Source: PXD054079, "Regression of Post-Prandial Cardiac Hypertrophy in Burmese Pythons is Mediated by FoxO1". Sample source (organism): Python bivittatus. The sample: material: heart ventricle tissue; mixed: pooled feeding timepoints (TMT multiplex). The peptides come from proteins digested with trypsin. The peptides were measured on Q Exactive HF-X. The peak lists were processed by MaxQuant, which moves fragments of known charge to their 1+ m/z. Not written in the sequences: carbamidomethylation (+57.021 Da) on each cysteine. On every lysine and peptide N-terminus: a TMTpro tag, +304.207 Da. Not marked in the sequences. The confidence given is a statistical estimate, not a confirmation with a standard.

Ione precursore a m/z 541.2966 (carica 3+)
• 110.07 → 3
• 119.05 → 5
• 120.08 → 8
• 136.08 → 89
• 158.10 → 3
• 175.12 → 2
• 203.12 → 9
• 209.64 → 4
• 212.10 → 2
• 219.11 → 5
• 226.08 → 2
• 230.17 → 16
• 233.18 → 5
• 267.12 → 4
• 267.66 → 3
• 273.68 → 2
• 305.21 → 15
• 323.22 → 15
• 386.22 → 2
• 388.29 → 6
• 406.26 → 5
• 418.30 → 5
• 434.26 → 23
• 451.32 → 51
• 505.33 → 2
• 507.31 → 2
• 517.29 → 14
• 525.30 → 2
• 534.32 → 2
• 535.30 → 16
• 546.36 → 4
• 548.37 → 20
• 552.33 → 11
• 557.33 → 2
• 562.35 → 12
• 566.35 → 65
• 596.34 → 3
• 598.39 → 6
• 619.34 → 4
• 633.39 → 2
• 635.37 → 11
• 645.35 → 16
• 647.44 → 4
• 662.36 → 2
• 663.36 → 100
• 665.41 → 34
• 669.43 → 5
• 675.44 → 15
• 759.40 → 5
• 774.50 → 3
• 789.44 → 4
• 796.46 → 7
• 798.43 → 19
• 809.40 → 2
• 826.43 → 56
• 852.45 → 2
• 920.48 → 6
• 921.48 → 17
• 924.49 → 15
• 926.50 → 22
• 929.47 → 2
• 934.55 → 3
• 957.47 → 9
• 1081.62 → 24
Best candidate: ETQYMVDK
Reliability: secure
Elemental formula: C59[13C]14H118N12[15N]4O22S
Mass error: +0.1 ppm
Share of listed intensity explained: 64%
Cleavages seen: 7 of 7
Organism: Python bivittatus
Observed mass: 1620.868 Da
Matched peaks: imm. Y = 136.08, cleaved tag = 305.21, a1 = 406.26, b1 = 434.26, y1 = 451.32, a2 = 507.31, b2-H2O = 517.29, b2 = 535.30, y2 = 566.35, a3 = 635.37, b3-H2O = 645.35, b3 = 663.36, y3 = 665.41, y4 = 796.46, a4 = 798.43, b4-NH3 = 809.40, b4 = 826.43, a5 = 929.47, b5 = 957.47